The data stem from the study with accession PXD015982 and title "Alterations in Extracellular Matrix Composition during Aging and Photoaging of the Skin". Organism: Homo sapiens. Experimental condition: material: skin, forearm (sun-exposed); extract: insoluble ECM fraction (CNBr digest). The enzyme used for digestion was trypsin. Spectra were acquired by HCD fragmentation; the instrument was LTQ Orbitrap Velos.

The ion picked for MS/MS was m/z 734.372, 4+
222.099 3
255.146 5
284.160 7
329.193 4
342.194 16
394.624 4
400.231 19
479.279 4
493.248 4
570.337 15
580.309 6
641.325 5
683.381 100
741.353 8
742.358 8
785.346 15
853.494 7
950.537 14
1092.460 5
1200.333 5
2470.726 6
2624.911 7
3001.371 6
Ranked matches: {"GPTGPIGPP(ox)GPAGQP(ox)GDKGEGGAPGLP(ox)GIAGPR": "30%"}
Observed mass: 2933.459 Da
Peak identities: y3 (329.193); y4 (400.231); y6 (570.337); y7 (683.381); y7++ (342.194); y9 (853.494); y10 (950.537); b7 (580.309); y2-NH3 (255.146); internal GLP(ox) (284.160)